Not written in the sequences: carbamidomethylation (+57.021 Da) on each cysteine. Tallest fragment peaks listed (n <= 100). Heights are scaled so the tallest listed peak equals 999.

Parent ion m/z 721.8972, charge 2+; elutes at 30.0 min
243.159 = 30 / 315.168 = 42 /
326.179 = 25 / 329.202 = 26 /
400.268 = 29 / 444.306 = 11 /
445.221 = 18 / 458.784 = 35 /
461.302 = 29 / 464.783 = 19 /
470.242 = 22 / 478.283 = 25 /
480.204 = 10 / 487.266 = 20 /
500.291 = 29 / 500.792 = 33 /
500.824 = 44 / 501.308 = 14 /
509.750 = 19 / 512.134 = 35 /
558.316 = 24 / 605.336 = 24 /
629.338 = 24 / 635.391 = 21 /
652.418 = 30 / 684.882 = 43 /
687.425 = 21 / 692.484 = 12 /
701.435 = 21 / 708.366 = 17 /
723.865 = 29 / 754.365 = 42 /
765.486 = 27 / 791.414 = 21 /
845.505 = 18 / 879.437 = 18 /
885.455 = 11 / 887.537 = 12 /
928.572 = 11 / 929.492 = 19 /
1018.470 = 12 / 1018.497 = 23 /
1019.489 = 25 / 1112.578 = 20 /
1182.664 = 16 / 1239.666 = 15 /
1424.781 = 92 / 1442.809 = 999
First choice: SIQDAYIHAIRR [90%]
PTMs: none; Calculated mass: 1441.7790 Da; Bonds covered: 5 of 11; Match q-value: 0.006; Observed mass: 1441.780 Da
Assigned peaks: 444.306 y3; 464.783 y7²⁺; 500.291 y8²⁺; 500.792 y8²⁺ 13C; 765.486 y6; 1112.578 b10

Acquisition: Sampled organism(s): Arabidopsis thaliana. Sample conditions: material: seedlings; time: 10 days; extract: anti-GFP immunoprecipitation. For digestion, trypsin was used. Which instrument and fragmentation? timsTOF Pro and CID.